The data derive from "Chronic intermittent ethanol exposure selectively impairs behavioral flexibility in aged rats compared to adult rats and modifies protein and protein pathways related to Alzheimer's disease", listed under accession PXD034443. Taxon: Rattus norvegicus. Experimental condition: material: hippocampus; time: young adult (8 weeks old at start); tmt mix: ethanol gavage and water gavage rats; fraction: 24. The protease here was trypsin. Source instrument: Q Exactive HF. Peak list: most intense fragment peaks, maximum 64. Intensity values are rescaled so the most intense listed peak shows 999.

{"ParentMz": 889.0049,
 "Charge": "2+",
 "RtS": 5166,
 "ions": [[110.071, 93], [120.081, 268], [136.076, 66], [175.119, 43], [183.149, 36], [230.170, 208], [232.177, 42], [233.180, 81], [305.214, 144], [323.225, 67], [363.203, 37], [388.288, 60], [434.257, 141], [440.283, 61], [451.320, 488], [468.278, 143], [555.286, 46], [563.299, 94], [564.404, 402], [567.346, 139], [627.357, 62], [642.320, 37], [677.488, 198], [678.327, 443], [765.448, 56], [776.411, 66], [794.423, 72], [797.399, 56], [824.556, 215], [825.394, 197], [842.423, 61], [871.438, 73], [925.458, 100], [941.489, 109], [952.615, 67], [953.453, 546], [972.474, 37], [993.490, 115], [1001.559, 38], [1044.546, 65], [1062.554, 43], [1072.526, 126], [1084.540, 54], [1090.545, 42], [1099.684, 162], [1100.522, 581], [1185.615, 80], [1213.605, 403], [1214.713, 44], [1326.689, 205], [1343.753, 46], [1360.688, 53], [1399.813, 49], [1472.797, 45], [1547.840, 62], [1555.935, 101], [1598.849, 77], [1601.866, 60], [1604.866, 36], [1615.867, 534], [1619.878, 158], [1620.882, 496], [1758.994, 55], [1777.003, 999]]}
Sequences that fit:
1. [+304.2071]-EEDFQFILK[+304.2071] (very high)
Modified residues: a TMTpro tag on the N-terminus and a TMTpro tag on K9; Theoretical neutral mass: 1775.9955 Da; Mass error: -0.1 ppm; Share of listed intensity explained: 61%; Neutral mass: 1775.995 Da; Order not shown by the fragments: none
Fragment ions: 120.081: F immonium, 305.214: intact tag, 434.257: b1, 451.320: y1, 563.299: b2, 564.404: y2, 677.488: y3, 678.327: b3, 797.399: a4, 824.556: y4, 825.394: b4, 925.458: a5, 952.615: y5, 953.453: b5, 1072.526: a6, 1099.684: y6, 1100.522: b6, 1185.615: a7, 1213.605: b7, 1214.713: y7, 1326.689: b8, 1343.753: y8, 1777.003: parent